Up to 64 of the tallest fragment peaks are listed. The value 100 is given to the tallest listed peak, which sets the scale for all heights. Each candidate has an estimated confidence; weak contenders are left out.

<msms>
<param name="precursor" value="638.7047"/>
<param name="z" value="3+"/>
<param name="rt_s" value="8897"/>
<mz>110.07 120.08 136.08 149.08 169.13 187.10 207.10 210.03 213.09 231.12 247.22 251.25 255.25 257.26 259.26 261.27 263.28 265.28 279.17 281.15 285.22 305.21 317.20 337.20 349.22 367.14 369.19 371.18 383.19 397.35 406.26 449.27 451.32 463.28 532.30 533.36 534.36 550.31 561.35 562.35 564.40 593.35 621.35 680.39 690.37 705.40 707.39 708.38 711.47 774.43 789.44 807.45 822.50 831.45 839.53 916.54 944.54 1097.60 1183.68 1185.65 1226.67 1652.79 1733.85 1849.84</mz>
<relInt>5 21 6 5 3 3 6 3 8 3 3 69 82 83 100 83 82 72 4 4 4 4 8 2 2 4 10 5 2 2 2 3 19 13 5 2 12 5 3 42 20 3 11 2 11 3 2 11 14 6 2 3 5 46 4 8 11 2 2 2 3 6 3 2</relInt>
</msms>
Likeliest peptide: [TMTpro]-TGVPDGIMQFIK[TMTpro]
Posterior probability: 99%
Modified residues: a TMTpro tag on the N-terminus and a TMTpro tag on K12; Formula: C75[13C]14H146N16[15N]4O23S; Calculated monoisotopic mass: 1913.0942 Da; Cleavages seen: 10 of 11; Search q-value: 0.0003; Neutral mass: 1913.092 Da; Order taken from the database: P4-D5
Assigned peaks:
- 451.32: y(1)
- 564.40: y(2)
- 711.47: y(3)
- 839.53: y(4)
- 406.26: b(1)
- 463.28: b(2)
- 562.35: b(3)
- 774.43: b(5)
- 831.45: b(6)
- 944.54: b(7)
- 822.50: y(4)-NH3
- 534.36: a(3)
- 916.54: a(7)
- 383.19: PDGI internal
- 120.08: imm. F
- 305.21: whole tag

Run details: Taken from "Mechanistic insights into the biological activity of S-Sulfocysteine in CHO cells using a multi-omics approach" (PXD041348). The sample was taken from Cricetulus griseus. Sample conditions: run type: fraction series; strain: CHO-K1 GS; material: cells; extract: tryptic peptides, high pH reversed-phase fraction; fraction: fraction 4. The digesting enzyme was trypsin. MS/MS acquired on timsTOF Pro.